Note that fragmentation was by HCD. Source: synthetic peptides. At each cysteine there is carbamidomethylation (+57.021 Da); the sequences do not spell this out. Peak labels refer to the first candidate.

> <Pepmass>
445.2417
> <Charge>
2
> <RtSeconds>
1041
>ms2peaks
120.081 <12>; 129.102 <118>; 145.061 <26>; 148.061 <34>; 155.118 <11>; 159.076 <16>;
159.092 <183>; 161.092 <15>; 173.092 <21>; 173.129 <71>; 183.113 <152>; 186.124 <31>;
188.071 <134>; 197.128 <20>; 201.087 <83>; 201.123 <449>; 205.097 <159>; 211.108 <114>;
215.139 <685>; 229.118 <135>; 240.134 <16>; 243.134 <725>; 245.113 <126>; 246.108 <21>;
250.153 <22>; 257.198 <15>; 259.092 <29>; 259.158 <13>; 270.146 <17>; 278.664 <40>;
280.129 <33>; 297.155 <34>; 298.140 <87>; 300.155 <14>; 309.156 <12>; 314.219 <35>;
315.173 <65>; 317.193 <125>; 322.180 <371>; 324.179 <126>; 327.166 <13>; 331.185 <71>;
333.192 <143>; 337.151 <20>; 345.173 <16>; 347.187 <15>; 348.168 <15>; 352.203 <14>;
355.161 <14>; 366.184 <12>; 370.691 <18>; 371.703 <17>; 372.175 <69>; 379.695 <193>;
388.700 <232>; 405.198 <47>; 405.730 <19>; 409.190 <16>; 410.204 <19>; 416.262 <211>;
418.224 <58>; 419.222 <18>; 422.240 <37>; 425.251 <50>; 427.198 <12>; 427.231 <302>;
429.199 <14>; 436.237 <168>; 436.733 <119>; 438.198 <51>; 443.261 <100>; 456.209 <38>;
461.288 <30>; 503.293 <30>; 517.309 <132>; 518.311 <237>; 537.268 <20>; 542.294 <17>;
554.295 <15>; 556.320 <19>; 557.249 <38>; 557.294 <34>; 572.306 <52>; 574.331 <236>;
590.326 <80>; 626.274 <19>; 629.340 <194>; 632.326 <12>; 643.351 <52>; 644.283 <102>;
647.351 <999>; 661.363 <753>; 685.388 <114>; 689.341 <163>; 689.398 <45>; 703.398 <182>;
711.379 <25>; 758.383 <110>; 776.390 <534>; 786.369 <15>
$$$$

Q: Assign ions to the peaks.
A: imm(W) = 159.09, internal GK = 186.12, y1 = 205.10, a2 = 215.14, b2 = 243.13, internal KK = 257.20, internal EE = 259.09, b5-H2O^2 = 270.15, internal GKK = 314.22, y5-H2O^2 = 315.17, y5^2 = 324.18, y2 = 333.19, b3 = 372.18, y6-H2O^2 = 379.70, y6^2 = 388.70, b4 = 429.20, precursor-H2O^2 = 436.24, precursor-NH3^2 = 436.73, internal EGKK = 443.26, y3 = 461.29, y4 = 518.31, b5 = 557.29, y5-H2O = 629.34, y5 = 647.35, b6 = 685.39, y6-H2O = 758.38, y6 = 776.39

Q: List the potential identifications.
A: LEEGKKW (99%)

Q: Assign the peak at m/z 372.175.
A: m/z 372.175 is assigned as b3, that is, the first 3 residues (LEE), charge 1+.